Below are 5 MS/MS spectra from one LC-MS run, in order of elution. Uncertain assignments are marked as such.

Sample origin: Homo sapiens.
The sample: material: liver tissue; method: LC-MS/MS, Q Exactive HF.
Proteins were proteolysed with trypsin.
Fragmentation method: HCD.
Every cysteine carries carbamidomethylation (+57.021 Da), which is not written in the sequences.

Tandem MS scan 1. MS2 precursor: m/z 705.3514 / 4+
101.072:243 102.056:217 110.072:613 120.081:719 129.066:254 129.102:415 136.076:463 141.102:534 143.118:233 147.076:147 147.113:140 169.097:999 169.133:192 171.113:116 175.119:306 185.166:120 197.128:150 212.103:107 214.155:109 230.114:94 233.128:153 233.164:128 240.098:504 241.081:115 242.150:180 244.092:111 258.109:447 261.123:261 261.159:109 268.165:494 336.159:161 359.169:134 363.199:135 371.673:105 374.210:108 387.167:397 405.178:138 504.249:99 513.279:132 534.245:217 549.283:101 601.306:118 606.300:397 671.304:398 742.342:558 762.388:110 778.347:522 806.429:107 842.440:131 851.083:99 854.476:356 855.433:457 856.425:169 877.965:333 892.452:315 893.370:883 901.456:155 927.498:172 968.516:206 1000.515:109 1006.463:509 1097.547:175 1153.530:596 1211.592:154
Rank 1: PAVLQ[+0.9840]VECHPYLAQNELIAHCQAR, 55% / PAVLQVECHPYLAQNELIAHCQAR at M+1, 45%
The 1 Da shift has two readings: isotope or deamidation.
Fragment matches under the best match: 169.097 b2, 110.072 immonium H, 742.342 y6, 141.102 a2, 268.165 b3, 136.076 immonium Y, 855.433 y7, 671.304 y5, 606.300 y10^2, 892.452 y15^2, 175.119 y1, 101.072 immonium Q, 534.245 y4, 102.056 immonium E, 968.516 y8, 1097.547 y9, 336.159 y5^2, 1211.592 y10, 762.388 y13^2, 374.210 y3, 371.673 y6^2, 549.283 y9^2, 851.083 y21^3

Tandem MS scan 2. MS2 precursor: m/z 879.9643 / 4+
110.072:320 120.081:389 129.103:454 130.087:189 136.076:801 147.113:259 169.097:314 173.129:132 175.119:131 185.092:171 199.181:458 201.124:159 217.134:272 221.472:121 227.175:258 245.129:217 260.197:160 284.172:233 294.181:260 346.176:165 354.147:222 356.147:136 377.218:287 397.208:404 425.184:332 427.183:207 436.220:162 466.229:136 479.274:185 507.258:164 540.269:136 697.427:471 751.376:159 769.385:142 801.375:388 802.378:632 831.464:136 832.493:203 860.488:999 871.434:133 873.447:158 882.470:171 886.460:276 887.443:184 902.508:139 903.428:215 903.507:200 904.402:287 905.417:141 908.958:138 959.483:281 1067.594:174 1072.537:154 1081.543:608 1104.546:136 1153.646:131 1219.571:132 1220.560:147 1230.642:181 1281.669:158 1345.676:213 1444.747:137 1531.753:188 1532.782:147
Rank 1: KVDIAGIYPPVTTPFTATAEVDYGKLEENLHK, 99%
Fragment matches: 860.488 b8, 136.076 immonium Y, 1081.543 y19^2, 697.427 b7, 129.103 y1-18, 120.081 immonium F, 110.072 immonium H, 959.483 y17^2, 886.460 y24^3, 217.134 internal PF-28, 294.181 internal PPV, 147.113 y1, 284.172 y2, 245.129 internal PF, 1345.676 y11, 832.493 a8, 130.087 y1-17, 479.274 b9^2, 1230.642 y10, 1067.594 y9, 882.470 y7, 346.176 internal TPF, 751.376 y6-18, 201.124 internal VT, 873.447 y15^2, 1072.537 y19-18^2, 769.385 y6, 908.958 y16^2, 1444.747 y12, 173.129 internal VT-28

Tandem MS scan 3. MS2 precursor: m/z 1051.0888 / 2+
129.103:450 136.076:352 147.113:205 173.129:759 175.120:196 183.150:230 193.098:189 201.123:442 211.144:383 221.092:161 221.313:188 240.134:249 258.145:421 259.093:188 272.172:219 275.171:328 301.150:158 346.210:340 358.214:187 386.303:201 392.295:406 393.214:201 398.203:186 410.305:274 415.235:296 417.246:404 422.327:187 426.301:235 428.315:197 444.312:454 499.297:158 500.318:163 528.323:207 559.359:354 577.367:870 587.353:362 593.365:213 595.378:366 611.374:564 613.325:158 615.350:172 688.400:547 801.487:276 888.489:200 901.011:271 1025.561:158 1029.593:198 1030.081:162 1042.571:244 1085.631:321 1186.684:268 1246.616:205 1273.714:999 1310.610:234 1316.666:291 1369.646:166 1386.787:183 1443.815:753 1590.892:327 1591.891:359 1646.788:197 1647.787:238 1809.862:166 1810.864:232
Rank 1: [+43.0058]-KEPLFGISTGNLITGLAAGAK, 95%
Fragment matches: 1273.714 y14, 1443.815 y16, 688.400 y8, 129.103 y1-18, 201.123 y2-17, 258.145 y3-17, 417.246 y5, 587.353 y7, 1591.891 y17+i, 346.210 y4, 275.171 y3, 1590.892 y17, 1085.631 y12, 415.235 internal PLFG, 801.487 y9, 901.011 y19^2, 1186.684 y13, 1042.571 precursor-17^2, 528.323 internal PLFGI, 147.113 y1, 358.214 internal PLF, 398.203 b3, 1386.787 y15, 615.350 internal PLFGIS, 301.150 b2

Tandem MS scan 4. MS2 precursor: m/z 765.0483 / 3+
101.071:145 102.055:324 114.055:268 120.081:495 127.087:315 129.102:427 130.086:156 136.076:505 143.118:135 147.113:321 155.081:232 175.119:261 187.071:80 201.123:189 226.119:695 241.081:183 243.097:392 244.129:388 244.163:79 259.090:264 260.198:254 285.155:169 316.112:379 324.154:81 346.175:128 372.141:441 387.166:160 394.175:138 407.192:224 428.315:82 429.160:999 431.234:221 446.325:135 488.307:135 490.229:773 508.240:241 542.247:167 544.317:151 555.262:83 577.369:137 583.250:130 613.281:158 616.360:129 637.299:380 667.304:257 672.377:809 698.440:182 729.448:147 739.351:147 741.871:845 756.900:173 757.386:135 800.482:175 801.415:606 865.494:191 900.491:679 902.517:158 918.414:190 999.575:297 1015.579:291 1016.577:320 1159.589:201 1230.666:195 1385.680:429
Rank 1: [+43.0058]-TVYTFVGPPECVVEGALNAAR, 99%
Fragment matches: 741.871 y14^2, 672.377 y7, 490.229 b4-18, 226.119 b2-18, 900.491 y9, 801.415 y8, 136.076 immonium Y, 120.081 immonium F, 1385.680 y13, 244.129 b2, 637.299 b5-18, 102.055 immonium E, 127.087 internal GP-28, 175.119 y1, 508.240 b4, 155.081 internal GP, 407.192 b3, 431.234 y4, 1159.589 y11, 544.317 y5, 583.250 internal PPECV, 324.154 internal PPE, 187.071 internal EG

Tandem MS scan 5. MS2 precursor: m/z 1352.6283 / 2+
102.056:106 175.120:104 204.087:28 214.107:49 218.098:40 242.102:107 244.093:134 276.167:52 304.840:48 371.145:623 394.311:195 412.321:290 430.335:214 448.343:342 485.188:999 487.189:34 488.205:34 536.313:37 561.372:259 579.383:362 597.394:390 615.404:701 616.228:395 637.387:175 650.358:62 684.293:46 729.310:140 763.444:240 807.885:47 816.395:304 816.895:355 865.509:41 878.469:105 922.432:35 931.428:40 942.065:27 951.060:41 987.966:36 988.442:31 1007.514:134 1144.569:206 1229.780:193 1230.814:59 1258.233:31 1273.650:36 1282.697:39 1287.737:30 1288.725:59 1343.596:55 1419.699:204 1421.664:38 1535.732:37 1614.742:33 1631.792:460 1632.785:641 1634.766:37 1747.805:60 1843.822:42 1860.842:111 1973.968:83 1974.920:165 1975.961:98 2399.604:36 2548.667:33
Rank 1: EIENMILN[+0.9840]DPDFQHEDLNFLTR, 85% / EIEN[+0.9840]MILNDPDFQHEDLNFLTR, 5% / EIENMILNDPDFQ[+0.9840]HEDLNFLTR, 5%
Positional isomers that this scan does not fully resolve.
Fragment matches under the best match: 1632.785 y13+i, 1631.792 y13, 816.895 y13^2+i, 816.395 y13^2, 763.444 y6, 1144.569 y9, 1419.699 y11, 1974.920 y16, 1007.514 y8, 102.056 a1, 878.469 y7, 175.120 y1, 650.358 y5, 276.167 y2, 807.885 y13-17^2, 1843.822 y15-18, 931.428 y15^2, 536.313 y4, 987.966 y16^2, 922.432 y15-18^2, 1614.742 y13-17